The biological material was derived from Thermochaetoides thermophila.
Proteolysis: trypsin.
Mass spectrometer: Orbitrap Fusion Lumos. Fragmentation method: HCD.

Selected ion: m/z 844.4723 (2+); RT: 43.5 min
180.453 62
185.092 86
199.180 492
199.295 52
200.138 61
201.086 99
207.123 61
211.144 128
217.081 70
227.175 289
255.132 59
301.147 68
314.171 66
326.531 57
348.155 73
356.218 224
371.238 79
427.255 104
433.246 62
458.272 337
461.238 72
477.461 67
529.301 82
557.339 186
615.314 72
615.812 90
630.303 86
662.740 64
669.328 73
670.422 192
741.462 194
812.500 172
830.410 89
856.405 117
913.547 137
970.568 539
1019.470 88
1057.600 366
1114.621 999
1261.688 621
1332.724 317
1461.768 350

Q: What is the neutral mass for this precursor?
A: 1686.930 Da, the result of (m/z minus 1.00728) times 2.

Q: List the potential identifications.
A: LIEAFGSGTAAIVSPVR
Estimated probability: 99%

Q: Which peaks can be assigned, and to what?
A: 185.092 [int SP], 199.180 [a2], 201.086 [int EA], 227.175 [b2], 314.171 [int IEA], 348.155 [int EAF], 356.218 [b3], 371.238 [y3], 427.255 [b4], 458.272 [y4], 461.238 [int IEAF], 529.301 [y11++], 557.339 [y5], 670.422 [y6], 741.462 [y7], 812.500 [y8], 913.547 [y9], 970.568 [y10], 1057.600 [y11], 1114.621 [y12], 1261.688 [y13], 1332.724 [y14], 1461.768 [y15]

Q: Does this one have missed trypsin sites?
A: There are none.

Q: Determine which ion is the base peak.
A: You are looking at y12 at m/z 1114.621, which corresponds to the last 12 residues (GSGTAAIVSPVR), charge 1+.

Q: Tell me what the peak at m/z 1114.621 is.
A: The ion at m/z 1114.621 is y12, corresponding to the last 12 residues (GSGTAAIVSPVR), charge 1+.

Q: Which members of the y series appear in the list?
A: y3, y4, y5, y6, y7, y8, y9, y10, y11, y12, y13, y14 and y15.